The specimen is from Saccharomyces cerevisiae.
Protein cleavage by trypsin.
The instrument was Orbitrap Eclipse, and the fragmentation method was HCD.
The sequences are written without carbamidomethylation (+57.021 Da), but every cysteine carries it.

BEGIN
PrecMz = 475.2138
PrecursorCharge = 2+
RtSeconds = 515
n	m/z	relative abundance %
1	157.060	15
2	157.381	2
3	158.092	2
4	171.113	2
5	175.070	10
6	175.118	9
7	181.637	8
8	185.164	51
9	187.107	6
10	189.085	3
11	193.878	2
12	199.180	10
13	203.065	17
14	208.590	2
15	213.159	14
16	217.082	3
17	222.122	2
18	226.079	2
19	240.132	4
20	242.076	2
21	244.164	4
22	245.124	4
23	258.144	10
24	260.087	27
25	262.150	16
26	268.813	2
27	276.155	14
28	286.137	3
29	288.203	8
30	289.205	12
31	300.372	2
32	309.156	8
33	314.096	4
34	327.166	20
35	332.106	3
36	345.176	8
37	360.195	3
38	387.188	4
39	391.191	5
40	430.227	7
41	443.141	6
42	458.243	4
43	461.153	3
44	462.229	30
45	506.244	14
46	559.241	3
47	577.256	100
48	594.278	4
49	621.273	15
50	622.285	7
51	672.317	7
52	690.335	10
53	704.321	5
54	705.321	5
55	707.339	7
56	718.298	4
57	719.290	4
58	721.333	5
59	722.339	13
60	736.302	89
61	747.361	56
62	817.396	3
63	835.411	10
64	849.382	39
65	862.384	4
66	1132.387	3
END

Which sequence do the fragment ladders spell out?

Precursor (2+) at m/z 475.2138: neutral mass 948.413 Da.

The y-ion series, read from the C-terminus, with a start of 19.018 (water plus a proton):
y1 175.118: +156.100 = R
y2 262.150: +87.032 = S
y3 391.191: +129.041 = E
y4 462.229: +71.038 = A
y5 577.256: +115.027 = D
y6 690.335: +113.079 = L/I
y7 747.361: +57.026 = G
y8 862.384: +115.023 = D
Gap between the last y ion and the whole peptide (MH+): 87.04 = S

In the b series, reading runs from the N-terminus and begins at a proton (1.007):
b2 203.065: +202.058 = a gap that could be A + M, or D + S
b3 260.087: +57.022 = G

The peptide assignment is SDGIDAESR, for which the calculated mass is 948.415 Da. These steps cannot tell L from I.

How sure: 0.99
Interpreted peaks: 158.092 y1-NH3; 175.070 a2; 175.118 y1; 203.065 b2; 242.076 b3-H2O; 245.124 y2-NH3; 260.087 b3; 262.150 y2; 286.137 internal DGI; 391.191 y3; 462.229 y4; 577.256 y5; 690.335 y6; 747.361 y7; 862.384 y8